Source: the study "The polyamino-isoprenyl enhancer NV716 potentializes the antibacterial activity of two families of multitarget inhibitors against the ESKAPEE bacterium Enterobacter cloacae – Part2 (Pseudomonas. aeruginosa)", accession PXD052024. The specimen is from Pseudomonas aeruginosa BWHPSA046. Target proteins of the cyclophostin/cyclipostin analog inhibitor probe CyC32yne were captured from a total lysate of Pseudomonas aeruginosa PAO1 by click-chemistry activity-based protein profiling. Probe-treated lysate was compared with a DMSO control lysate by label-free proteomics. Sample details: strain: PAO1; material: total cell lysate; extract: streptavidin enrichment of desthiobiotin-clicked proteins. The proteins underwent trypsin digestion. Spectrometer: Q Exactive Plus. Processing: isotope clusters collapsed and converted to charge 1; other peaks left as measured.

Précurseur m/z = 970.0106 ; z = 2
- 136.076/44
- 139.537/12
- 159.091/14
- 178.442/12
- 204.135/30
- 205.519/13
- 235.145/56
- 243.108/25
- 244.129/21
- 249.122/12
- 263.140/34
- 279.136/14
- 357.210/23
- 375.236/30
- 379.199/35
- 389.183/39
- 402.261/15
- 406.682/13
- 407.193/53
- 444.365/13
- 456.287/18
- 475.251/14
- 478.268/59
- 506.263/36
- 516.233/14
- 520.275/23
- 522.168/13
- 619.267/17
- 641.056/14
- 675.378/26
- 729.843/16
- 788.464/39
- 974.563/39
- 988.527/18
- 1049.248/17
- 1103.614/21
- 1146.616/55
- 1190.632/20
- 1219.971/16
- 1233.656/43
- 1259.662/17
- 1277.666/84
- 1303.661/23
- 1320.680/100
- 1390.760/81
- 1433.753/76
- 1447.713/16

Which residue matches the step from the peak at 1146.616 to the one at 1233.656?
gap=87.040; residue=serine (S); residue mass=87.032

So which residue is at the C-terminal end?
Lysine (K)

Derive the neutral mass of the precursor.
Neutral mass: 1938.007 Da; formula: (m/z − 1.00728) × 2.

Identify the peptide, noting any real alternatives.
VYSGVLSSGDSVLNSVK[Carbamyl]GK, probability 90%

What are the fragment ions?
[(136.076, "Y immonium"), (204.135, "y2"), (235.145, "a2"), (244.129, "internal SGV"), (263.140, "b2"), (375.236, "y3"), (379.199, "a4"), (389.183, "b4-H2O"), (407.193, "b4"), (478.268, "a5"), (506.263, "b5"), (675.378, "y6"), (788.464, "y7"), (974.563, "y9"), (1146.616, "y11"), (1233.656, "y12"), (1303.661, "y13-NH3"), (1320.680, "y13"), (1433.753, "y14"), (1447.713, "b15-H2O")]

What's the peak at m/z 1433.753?
Identity of m/z 1433.753: y14 - the last 14 residues (LSSGDSVLNSVKGK), charge 1+.

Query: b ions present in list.
b2, b4 and b5.